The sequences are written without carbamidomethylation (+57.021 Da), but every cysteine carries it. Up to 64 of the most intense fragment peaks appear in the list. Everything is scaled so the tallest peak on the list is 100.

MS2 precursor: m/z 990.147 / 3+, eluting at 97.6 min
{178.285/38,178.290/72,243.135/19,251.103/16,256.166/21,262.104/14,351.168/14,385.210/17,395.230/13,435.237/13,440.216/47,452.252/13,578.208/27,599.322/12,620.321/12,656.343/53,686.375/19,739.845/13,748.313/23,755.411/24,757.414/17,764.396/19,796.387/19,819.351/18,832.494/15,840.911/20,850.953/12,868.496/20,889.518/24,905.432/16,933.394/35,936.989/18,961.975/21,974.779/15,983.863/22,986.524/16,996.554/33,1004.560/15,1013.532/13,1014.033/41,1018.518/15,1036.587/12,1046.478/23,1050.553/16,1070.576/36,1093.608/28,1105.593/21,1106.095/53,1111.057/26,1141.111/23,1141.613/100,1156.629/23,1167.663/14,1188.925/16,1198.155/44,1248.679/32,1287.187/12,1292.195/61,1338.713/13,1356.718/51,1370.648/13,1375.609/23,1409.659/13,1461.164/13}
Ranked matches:
* EAPAAPQVTAEDASASLAELLNAGLGGSDNE (90%)
Modifications: none | Molecular formula: C123H198N34O51 | Bond coverage: 9 of 30 | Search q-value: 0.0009 | Protein match: DNA-directed RNA polymerase subunit beta' (rpoC, P0A8T8) | Location: 1377-1407 | Neutral mass: 2967.419 Da | Termini: one end was not made by the enzyme
Marked peaks:
y2 262.104
y6 578.208
y8 748.313
y9 819.351
y10 933.394
y11 1046.478
b5 440.216
b8 764.396
b15 1409.659
b4-H2O 351.168

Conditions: The sample is from Escherichia coli. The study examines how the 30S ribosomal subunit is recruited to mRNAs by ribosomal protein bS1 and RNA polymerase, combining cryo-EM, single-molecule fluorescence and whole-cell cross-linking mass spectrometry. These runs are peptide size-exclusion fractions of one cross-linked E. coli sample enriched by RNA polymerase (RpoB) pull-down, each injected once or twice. Conditions of this sample: fraction: peptide SEC fraction 6. Digest: trypsin. The spectra come from Orbitrap Fusion Lumos, and fragmentation was by HCD.